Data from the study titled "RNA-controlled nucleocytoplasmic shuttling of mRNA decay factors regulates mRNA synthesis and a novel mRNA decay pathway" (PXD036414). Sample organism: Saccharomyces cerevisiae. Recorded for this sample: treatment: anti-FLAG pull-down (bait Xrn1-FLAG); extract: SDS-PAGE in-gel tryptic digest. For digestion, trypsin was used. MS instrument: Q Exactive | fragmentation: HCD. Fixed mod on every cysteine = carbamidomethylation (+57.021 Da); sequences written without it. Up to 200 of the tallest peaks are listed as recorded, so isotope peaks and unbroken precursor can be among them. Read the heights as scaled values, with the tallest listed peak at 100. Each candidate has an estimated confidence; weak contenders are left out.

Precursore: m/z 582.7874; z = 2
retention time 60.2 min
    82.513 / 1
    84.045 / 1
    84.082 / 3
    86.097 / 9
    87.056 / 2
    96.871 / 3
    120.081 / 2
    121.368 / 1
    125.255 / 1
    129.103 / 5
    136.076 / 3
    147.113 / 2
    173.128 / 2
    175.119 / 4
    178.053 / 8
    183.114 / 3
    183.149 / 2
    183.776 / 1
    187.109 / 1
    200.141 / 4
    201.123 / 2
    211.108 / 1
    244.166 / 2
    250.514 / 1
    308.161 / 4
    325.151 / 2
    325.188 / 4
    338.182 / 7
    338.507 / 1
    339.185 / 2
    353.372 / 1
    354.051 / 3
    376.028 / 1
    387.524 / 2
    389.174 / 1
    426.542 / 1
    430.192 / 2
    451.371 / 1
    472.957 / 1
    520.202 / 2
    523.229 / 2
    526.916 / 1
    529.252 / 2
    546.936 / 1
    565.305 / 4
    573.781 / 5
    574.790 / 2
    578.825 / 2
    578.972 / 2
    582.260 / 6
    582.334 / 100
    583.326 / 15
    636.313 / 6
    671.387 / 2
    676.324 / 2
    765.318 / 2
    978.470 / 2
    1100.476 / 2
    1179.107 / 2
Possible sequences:
1) VSDQVLNSM[+15.9949]R (prob. 0.99)
Mods: oxidation on M9; Formula: C46H81N15O18S; Theoretical neutral mass: 1163.5605 Da; Precursor mass error: -0.2 ppm; Matched intensity: 14%; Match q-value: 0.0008; Protein: Kinesin-like protein KIP3 (KIP3, P53086); Residues: 111-120; Order not shown by the fragments: V1-S2, D3-Q4, N7-M9
Assignments: 84.045 imm(Q-NH3), 86.097 imm(L/I), 87.056 imm(N), 175.119 y1, 187.109 b2, 430.192 b4, 523.229 y4, 573.781 p-H2O++, 636.313 y5, 671.387 y6-CH4SO, 978.470 y8